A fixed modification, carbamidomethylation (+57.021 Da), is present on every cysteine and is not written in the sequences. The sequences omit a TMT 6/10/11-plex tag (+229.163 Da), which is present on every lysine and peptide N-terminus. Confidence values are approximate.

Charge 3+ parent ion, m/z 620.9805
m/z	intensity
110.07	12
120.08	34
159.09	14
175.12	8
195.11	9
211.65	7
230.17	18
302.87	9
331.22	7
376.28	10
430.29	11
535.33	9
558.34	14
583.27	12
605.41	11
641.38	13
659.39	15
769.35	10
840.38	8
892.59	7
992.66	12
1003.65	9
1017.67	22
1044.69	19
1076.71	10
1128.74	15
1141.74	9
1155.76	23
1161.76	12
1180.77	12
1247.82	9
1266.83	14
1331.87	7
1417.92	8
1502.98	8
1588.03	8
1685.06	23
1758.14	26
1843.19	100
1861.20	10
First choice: SLQTFSQAWFTCR
Certainty: confident
Molecular formula: C81[13C]4H126N21[15N]O23S
Intensity explained: 26%
Backbone bonds with an ion: 7 of 12
Precursor neutral mass: 1859.920 Da
Ion assignments: [(120.08, "F immonium"), (159.09, "W immonium"), (175.12, "y1"), (230.17, "cleaved tag"), (430.29, "b2"), (558.34, "b3"), (583.27, "y4"), (641.38, "b4-18"), (659.39, "b4"), (769.35, "y5"), (840.38, "y6")]

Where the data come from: Organism(s): Homo sapiens. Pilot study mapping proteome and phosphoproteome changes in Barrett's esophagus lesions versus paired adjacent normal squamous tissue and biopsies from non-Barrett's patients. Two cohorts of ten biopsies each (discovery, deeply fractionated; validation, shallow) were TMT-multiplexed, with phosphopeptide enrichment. The sample: material: esophageal biopsy; multiplexed: Barrett's esophagus, paired adjacent normal and non-Barrett's control biopsies. For digestion, trypsin was used. Spectra from Q Exactive HF-X. Fragment m/z values are singly charged equivalents where a charge could be assigned, and as recorded otherwise.